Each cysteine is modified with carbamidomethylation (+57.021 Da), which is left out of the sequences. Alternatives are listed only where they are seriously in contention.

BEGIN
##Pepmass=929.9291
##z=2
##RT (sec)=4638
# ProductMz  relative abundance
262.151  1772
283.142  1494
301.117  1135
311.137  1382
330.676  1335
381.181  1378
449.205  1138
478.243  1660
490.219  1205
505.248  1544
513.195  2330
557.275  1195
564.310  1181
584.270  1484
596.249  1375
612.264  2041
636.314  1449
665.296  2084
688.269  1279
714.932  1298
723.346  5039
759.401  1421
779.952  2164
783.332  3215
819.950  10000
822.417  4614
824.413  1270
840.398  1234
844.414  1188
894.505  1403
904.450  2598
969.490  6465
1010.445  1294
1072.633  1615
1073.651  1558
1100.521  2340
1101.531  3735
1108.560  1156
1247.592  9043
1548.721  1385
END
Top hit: YFSDVFMFVSSAMATR (confidence 99%)
Calculated monoisotopic mass: 1857.8430 Da; Precursor mass error: +0.4 ppm; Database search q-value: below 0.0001; Measured neutral mass: 1857.844 Da; Order not fixed by the main ion series: Y1-F2, S3-D4, S11-A12, M13-R16
Peak labels:
1247.59  y11
969.49  y9
723.35  y7
822.42  y8
1100.52  y10
513.20  b4
612.26  b5
478.24  y4
283.14  a2
584.27  a5
636.31  y6
1548.72  y14
311.14  b2
449.21  internal FSDV

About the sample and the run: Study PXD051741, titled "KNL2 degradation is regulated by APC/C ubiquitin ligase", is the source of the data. Source organism: Arabidopsis thaliana. The digesting enzyme was trypsin. Acquisition instrument: maXis.